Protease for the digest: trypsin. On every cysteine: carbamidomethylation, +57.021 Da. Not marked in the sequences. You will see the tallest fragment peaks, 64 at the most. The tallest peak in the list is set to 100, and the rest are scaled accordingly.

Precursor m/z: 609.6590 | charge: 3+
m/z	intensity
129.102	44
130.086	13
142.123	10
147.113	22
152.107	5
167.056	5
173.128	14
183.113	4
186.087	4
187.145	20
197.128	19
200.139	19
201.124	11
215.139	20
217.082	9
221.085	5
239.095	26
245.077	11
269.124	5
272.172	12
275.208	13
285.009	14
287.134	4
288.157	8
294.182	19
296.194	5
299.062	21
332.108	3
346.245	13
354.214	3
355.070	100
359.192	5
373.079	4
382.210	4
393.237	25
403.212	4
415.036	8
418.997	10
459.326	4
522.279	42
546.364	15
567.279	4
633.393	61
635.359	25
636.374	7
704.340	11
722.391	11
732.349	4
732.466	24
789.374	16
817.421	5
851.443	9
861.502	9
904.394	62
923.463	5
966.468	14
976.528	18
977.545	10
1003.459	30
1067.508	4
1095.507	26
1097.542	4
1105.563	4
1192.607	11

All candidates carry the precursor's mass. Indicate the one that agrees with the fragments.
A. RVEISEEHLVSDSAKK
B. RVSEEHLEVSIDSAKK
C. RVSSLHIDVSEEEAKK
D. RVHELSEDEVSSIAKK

D
A count of matched b and y ions gives 3 for A, 5 for B, 3 for C and 18 for D.

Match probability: 0.99
Fragment matches: 147.113 -> y1, 275.208 -> y2, 346.245 -> y3, 459.326 -> y4, 546.364 -> y5, 633.393 -> y6, 732.466 -> y7, 861.502 -> y8, 976.528 -> y9, 1105.563 -> y10, 1192.607 -> y11, 393.237 -> b3, 522.279 -> b4, 635.359 -> b5, 722.391 -> b6, 851.443 -> b7, 966.468 -> b8, 1095.507 -> b9, 129.102 -> y1-H2O, 130.086 -> y1-NH3, 732.349 -> b13-H2O²⁺, 1067.508 -> a9, 288.157 -> internal SSI, 332.108 -> internal SED, 359.192 -> internal SSIA